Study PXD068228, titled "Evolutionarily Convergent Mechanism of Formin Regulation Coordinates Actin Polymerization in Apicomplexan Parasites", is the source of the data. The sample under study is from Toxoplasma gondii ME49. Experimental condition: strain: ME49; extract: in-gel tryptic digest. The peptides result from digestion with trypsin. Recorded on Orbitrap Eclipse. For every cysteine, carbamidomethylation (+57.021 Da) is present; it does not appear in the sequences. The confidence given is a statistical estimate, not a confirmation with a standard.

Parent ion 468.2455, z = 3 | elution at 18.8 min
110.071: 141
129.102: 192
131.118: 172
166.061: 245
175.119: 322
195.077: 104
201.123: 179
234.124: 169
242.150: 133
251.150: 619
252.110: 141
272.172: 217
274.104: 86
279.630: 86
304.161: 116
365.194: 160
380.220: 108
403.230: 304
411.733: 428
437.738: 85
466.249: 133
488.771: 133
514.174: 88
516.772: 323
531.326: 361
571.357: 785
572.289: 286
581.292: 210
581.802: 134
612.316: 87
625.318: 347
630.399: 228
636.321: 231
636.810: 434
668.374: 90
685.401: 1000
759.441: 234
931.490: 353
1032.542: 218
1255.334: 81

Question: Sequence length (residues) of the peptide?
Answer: Peptide length = 12 residues.

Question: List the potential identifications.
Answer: IQETGDEVKVER
Match confidence: 0.99

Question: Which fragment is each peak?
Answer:
175.12  y1
242.15  b2
274.10  int TGD
304.16  y2
380.22  y6²⁺
403.23  y3
437.74  y7²⁺
466.25  y8²⁺
516.77  y9²⁺
531.33  y4
572.29  y10-H2O²⁺
581.29  y10²⁺
630.40  y5
636.32  y11-H2O²⁺
636.81  y11-NH3²⁺
759.44  y6
931.49  y8
1032.54  y9

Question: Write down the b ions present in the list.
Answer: b2.

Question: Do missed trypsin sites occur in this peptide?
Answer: 1, located after K9.

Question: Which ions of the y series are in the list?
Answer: y1, y2, y3, y4, y5, y6, y7, y8, y9 and y10.